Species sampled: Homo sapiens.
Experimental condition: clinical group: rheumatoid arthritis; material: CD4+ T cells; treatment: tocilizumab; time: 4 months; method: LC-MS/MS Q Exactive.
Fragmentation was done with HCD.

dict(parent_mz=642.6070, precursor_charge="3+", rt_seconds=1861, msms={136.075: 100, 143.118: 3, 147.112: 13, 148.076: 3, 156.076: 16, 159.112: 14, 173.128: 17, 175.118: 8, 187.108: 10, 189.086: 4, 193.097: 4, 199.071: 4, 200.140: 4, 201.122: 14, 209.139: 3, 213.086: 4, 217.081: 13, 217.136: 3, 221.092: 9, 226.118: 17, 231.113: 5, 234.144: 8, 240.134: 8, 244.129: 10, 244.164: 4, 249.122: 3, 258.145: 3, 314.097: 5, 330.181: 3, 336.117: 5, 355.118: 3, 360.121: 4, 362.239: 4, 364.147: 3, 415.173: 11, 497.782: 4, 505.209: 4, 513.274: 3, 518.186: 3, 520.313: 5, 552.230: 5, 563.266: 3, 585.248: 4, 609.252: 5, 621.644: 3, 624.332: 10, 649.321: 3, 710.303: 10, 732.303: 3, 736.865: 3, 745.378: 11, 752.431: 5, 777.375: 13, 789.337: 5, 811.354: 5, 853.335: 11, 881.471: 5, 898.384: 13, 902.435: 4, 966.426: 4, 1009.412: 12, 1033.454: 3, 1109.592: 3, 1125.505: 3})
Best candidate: YGDSEFTVQSTTGHC(cam)VH at M+1
Certainty: highly likely
Molecular formula: C81H117N23O30S | Matched intensity: 54% | Protein: Heterogeneous nuclear ribonucleoprotein F (HNRNPF, P52597) | Location: 276-292 | Observed mass: 1924.799 Da (M+1 peak) | Residues the ladder does not order: Y1-G2, S4-T7, V8-Q9, C15-V16
Fragment annotation:
156.076  y1
415.173  y3
552.230  y4
609.252  y5
710.303  y6
811.354  y7
898.384  y8
1125.505  y10
563.266  y10^2
221.092  b2
336.117  b3
505.209  y9-NH3^2
1009.412  b9-H2O
193.097  a2
173.128  internal TV-CO
189.086  internal ST
199.071  internal SE-H2O
201.122  internal TV
217.081  internal SE
231.113  internal FT-H2O
249.122  internal FT
355.118  internal GHC(cam)
364.147  internal SEF
136.075  Imm-Y